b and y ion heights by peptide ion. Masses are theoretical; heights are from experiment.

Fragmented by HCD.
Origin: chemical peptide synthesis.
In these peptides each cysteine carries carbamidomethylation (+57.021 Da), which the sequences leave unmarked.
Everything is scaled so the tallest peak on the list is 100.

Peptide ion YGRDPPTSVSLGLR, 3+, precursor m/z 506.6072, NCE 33
175.119:9 = y1 / 221.092:1 = b2 / 229.658:1 = y4 2+ / 246.614:6 = b4 2+ / 273.174:1 = y5 2+ / 288.203:2 = y2 /
295.140:10 = b5 2+ / 343.666:8 = b6 2+ / 345.224:34 = y3 / 377.193:3 = b3 / 394.190:3 = b7 2+ / 437.706:3 = b8 2+ /
458.309:26 = y4 / 465.274:1 = y9 2+ / 487.241:1 = b9 2+ / 492.220:43 = b4 / 513.801:2 = y10 2+ / 530.757:2 = b10 2+ /
545.341:100 = y5 / 589.273:17 = b5 / 615.809:1 = b12 2+ / 644.409:20 = y6 / 677.875:3 = y13 2+ / 686.326:1 = b6 /
731.441:29 = y7 / 787.373:7 = b7 / 832.489:12 = y8 / 874.405:16 = b8 / 929.541:2 = y9 / 973.474:2 = b9 /
1026.594:1 = y10 / 1060.506:1 = b10

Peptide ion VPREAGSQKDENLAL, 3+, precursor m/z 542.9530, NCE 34
132.102:62 = y1 / 197.128:2 = b2 / 203.139:32 = y2 / 277.158:1 = b5 2+ / 305.669:1 = b6 2+ / 316.223:1 = y3 /
353.230:3 = b3 / 413.214:1 = b8 2+ / 477.262:3 = b9 2+ / 482.272:5 = b4 / 534.775:18 = b10 2+ / 553.309:10 = b5 /
599.297:24 = b11 2+ / 610.331:9 = b6 / 656.318:100 = b12 2+ / 697.363:9 = b7 / 712.860:30 = b13 2+ / 748.379:7 = b14 2+ /
764.392:1 = y14 2+ / 825.421:28 = b8 / 953.516:7 = b9 / 1068.543:5 = b10 / 1197.586:2 = b11

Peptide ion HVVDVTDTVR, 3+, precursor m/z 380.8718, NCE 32
175.119:33 = y1 / 237.135:67 = b2 / 274.187:13 = y2 / 336.203:18 = b3 / 375.235:13 = y3 / 451.230:100 = b4 /
490.262:16 = y4 / 550.298:18 = b5 / 591.310:8 = y5

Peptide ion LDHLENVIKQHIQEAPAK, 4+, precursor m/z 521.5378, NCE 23
147.113:19 = y1 / 229.118:21 = b2 / 315.203:5 = y3 / 322.174:4 = y6 2+ / 366.177:19 = b3 / 378.716:38 = y7 2+ /
386.240:8 = y4 / 443.242:6 = b11 3+ / 480.937:21 = b12 3+ / 492.616:8 = y13 3+ / 511.275:7 = y9 2+ / 515.282:33 = y5 /
523.623:15 = b13 3+ / 535.630:18 = y14 3+ / 573.325:43 = y15 3+ / 575.322:44 = y10 2+ / 590.316:32 = b15 3+ / 619.011:100 = y16 3+ /
622.667:17 = b16 3+ / 631.864:45 = y11 2+ / 643.341:38 = y6 / 646.346:20 = b17 3+ / 657.353:58 = y17 3+ / 664.359:70 = b11 2+ /
722.347:15 = b6 / 821.415:18 = b7 / 884.971:22 = b15 2+

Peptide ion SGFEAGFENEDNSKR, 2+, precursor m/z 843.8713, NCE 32
145.061:3 = b2 / 175.119:18 = y1 / 292.129:34 = b3 / 303.214:5 = y2 / 390.246:6 = y3 / 421.172:21 = b4 /
431.704:2 = y7 2+ / 492.209:8 = b5 / 496.226:3 = y8 2+ / 504.289:26 = y4 / 549.230:7 = b6 / 569.760:5 = y9 2+ /
598.271:13 = y10 2+ / 619.316:17 = y5 / 633.789:29 = y11 2+ / 696.299:3 = b7 / 698.310:13 = y12 2+ / 748.358:10 = y6 /
771.845:9 = y13 2+ / 800.355:4 = y14 2+ / 825.341:2 = b8 / 862.401:36 = y7 / 991.444:47 = y8 / 1068.427:1 = b10 /
1138.512:31 = y9 / 1183.454:1 = b11 / 1195.534:100 = y10 / 1266.571:58 = y11 / 1395.614:13 = y12